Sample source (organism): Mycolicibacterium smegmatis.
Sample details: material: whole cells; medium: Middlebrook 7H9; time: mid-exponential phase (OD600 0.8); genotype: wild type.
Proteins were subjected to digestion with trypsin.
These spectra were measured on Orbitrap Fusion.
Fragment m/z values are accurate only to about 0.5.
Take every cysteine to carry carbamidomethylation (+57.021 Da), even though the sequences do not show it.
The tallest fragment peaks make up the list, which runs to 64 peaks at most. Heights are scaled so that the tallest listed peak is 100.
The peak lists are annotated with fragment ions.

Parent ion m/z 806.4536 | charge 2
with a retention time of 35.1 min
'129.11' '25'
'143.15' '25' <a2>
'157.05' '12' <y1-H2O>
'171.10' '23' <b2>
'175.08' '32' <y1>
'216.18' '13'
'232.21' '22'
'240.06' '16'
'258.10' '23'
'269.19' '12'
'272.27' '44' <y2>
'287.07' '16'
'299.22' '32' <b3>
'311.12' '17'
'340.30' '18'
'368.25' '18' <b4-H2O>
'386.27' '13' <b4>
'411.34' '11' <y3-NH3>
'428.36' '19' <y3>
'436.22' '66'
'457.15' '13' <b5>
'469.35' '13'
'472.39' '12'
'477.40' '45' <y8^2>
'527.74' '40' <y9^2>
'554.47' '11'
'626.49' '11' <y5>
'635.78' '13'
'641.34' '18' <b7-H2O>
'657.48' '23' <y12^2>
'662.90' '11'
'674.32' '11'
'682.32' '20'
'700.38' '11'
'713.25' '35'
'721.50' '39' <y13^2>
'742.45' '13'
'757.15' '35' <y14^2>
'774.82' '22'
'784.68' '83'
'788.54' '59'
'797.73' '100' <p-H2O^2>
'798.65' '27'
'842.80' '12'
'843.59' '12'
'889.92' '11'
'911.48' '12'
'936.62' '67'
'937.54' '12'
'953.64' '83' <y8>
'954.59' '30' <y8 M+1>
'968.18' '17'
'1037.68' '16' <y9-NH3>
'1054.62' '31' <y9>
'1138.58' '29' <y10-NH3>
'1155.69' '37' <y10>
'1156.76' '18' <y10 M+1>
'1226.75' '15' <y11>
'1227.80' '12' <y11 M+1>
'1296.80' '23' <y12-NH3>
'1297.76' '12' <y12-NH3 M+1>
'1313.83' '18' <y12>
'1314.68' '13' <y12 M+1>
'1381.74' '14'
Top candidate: VAQSATTPVMVVRPR 99%
Mods: none
Formula: C69H122N22O20S
Monoisotopic mass: 1610.8926 Da
Matched intensity: 55%
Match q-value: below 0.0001
From protein: Universal stress protein MSMEG_3950/MSMEI_3859 (MSMEG_3950, A0QZA1)
Organism: Mycolicibacterium smegmatis
Neutral mass: 1610.893 Da
Stretches of unproven order: P8-M10